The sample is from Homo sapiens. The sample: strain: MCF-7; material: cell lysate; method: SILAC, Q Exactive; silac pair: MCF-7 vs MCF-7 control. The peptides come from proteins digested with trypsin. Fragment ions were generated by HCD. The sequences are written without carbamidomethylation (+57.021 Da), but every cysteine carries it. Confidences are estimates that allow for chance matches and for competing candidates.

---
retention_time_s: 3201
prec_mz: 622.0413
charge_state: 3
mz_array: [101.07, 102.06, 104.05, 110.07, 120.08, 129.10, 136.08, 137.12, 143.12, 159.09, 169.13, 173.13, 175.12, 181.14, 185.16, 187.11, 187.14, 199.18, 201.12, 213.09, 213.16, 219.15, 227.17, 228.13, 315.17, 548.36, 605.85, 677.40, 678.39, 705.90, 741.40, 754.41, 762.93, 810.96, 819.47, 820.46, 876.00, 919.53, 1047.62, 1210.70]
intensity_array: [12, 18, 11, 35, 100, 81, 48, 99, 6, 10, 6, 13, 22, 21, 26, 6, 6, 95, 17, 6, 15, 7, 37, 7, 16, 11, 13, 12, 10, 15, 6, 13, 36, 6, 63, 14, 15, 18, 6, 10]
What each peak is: 102.06 -> imm. E | 120.08 -> imm. F | 136.08 -> imm. Y | 173.13 -> int. SL-CO | 175.12 -> y1 | 199.18 -> a2 | 201.12 -> int. SL | 227.17 -> b2 | 228.13 -> int. IN | 315.17 -> int. INS | 548.36 -> y4 | 605.85 -> y9^2 | 677.40 -> y5 | 705.90 -> y11^2 | 754.41 -> y12-NH3^2 | 762.93 -> y12^2 | 810.96 -> y13-NH3^2 | 819.47 -> y13^2 | 876.00 -> y14^2 | 919.53 -> y7 | 1047.62 -> y8 | 1210.70 -> y9
Ranked matches:
- LIINSLYKNKEIFLR, probability 99%
Modified residues: none; Chemical formula: C88H146N22O22; Calculated monoisotopic mass: 1863.0982 Da; Intensity explained: 61%; Species: Homo sapiens; Neutral mass: 1863.102 Da